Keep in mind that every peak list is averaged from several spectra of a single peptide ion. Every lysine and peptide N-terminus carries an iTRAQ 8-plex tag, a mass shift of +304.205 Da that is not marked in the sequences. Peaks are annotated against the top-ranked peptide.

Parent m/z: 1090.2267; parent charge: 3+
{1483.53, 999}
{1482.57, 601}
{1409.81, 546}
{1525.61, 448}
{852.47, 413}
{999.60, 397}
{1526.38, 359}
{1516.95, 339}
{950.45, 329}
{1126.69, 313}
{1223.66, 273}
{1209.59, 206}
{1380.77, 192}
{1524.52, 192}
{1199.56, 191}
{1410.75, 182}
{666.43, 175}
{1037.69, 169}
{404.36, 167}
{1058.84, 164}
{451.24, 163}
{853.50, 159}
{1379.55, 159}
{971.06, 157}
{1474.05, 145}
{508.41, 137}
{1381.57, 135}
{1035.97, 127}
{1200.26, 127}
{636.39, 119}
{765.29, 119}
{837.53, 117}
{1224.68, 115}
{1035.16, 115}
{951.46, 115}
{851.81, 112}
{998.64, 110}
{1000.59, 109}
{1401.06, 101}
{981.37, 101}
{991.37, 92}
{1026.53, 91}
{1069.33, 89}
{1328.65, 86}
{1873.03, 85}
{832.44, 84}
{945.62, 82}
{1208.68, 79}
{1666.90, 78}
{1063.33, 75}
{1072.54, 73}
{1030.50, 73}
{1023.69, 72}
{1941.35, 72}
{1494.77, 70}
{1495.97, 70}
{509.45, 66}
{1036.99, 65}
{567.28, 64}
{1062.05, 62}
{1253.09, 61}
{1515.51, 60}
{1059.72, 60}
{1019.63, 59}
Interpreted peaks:
ion	m/z
y1 +K	451.24
y2 +G	508.41
y3 +Q	636.39
y4 +E	765.29
y5 +S	852.47
y6 +F	999.60
y8 +SL	1199.56
y9 +E	1328.65
y14 2+	945.62
y16 2+ +GV	1023.69
b1 +V	404.36
b2 +Y	567.28
b3 +V	666.43
b5 +GN	837.53
b6 +L	950.45
b7 +S	1037.69
b8 +W	1223.66
b10 +GV	1379.55
b15 2+	971.06
b16 2+ +E	1035.97
b19 2+ +SLF	1209.59
b20 2+ +S	1253.09
b23 2+ +EQG	1409.81
b7-H2O	1019.63
b16-H2O 2+	1026.53
b18-H2O 2+	1126.69
b19-H2O 2+	1200.26
y5 13C	853.50
b6 13C	951.46
y6 13C	1000.59
b8 13C	1224.68
Matches: {"VYVGNLSWGVDDM[Oxidation]ALESLFSEQGK": 0.98}
Calculated monoisotopic mass: 3267.6583 Da; Cleavages seen: 16 of 23; Protein's organism: Arabidopsis thaliana

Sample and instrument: Sampled organism(s): Arabidopsis thaliana. The experiment used CID for fragmentation. Low-resolution MS/MS; allow 0.5 m/z on fragment masses.